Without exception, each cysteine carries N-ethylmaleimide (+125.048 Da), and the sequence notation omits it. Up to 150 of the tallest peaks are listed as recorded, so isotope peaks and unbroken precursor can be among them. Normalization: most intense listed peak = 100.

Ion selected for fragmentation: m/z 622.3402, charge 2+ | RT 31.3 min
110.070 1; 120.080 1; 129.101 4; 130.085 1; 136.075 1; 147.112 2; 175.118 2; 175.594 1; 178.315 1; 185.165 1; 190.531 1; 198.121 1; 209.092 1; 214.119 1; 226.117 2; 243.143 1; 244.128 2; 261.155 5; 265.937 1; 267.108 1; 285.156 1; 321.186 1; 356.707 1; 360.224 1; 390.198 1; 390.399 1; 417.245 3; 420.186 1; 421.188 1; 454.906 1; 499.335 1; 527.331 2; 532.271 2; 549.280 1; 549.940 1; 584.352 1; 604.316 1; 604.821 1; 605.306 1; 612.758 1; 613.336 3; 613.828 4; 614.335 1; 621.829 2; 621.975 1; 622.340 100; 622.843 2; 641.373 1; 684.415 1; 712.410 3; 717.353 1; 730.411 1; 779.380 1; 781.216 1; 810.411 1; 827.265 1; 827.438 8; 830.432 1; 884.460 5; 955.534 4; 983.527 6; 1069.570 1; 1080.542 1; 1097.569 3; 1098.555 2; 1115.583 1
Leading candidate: RGSLLGGAN(+0.98)GVNK
Estimated confidence: 99%
Chemical formula: C51H90N18O18
Calculated monoisotopic mass: 1242.6680 Da
Matched intensity: 89%
Bond coverage: 9 of 12
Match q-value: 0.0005
Observed mass: 1242.666 Da
Order taken from the database: R1-L4
Fragment ions:
* 147.112 = y1
* 261.155 = y2
* 360.224 = y3
* 417.245 = y4
* 532.271 = y5
* 717.353 = y8
* 830.432 = y9
* 527.331 = b5
* 584.352 = b6
* 641.373 = b7
* 321.186 = b7(2+)
* 712.410 = b8
* 356.707 = b8(2+)
* 827.438 = b9
* 884.460 = b10
* 983.527 = b11
* 1097.569 = b12
* 129.101 = y1-H2O
* 130.085 = y1-NH3
* 243.143 = y2-H2O
* 244.128 = y2-NH3
* 1069.570 = y12-H2O
* 810.411 = b9-NH3
* 1080.542 = b12-NH3
* 499.335 = a5
* 684.415 = a8
* 955.534 = a11
* 613.336 = prec-H2O(2+)
* 613.828 = prec-NH3(2+)
* 622.340 = prec(2+)
* 214.119 = int(VN)
* 614.335 = prec-NH3(2+) 13C
* 622.843 = prec(2+) 13C

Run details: The study covers Yarrowia lipolytica and Rhodotorula toruloides. Sample details: strain: IFO0880; material: cells; method: label-free data-dependent acquisition, Orbitrap Fusion Lumos. Proteolysis was carried out with trypsin. MS/MS fragmentation: HCD.